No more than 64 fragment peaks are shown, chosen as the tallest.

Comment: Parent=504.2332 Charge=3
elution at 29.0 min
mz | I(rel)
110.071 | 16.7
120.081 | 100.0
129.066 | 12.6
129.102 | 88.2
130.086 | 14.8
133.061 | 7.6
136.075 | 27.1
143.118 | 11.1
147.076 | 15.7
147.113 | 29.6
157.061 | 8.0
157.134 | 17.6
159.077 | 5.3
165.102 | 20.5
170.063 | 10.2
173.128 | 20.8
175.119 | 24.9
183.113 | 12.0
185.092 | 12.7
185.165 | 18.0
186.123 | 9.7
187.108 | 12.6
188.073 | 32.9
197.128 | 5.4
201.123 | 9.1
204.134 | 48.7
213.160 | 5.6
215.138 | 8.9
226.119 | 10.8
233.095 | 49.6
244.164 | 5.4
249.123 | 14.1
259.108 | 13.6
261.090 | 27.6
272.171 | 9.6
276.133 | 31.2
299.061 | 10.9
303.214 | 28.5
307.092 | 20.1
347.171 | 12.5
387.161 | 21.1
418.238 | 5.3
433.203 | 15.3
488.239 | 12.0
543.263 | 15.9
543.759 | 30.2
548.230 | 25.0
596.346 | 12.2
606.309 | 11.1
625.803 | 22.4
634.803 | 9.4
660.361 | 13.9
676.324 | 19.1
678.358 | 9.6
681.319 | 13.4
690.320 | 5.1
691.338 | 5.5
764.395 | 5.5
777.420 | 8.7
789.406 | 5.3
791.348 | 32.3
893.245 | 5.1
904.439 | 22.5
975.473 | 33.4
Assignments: 120.081 is immonium F | 129.102 is y1-H2O | 130.086 is y1-NH3 | 147.113 is y1 | 186.123 is y2-H2O | 187.108 is y2-NH3 | 204.134 is y2 | 233.095 is a2 | 261.090 is b2 | 276.133 is internal FQ | 347.171 is internal FQA | 433.203 is y4 | 488.239 is y9^2 | 543.263 is y10-H2O^2 | 543.759 is y10-NH3^2 | 548.230 is y5 | 625.803 is y11^2 | 676.324 is y6 | 681.319 is y12-H2O^2 | 690.320 is y12^2 | 791.348 is y7 | 904.439 is y8 | 975.473 is y9
Best hit: MEFQAIDKDNDGK
Probability correct: 0.99
Mods: none | Chemical formula: C63H99N17O24S | Calculated mass: 1509.6770 Da | Precursor mass error: +0.5 ppm | From protein: Calcium-binding protein TgpCaBP (TGRH88_074190, A0A7J6K452) | Precursor neutral mass: 1509.678 Da | Residues whose order the peaks leave open: F3-Q4, N10-D11

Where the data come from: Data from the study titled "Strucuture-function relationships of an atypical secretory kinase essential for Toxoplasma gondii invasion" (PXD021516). In terms of species, the sample is from Toxoplasma gondii GT1. Proteolytic enzyme: trypsin. Which instrument? Q Exactive Plus.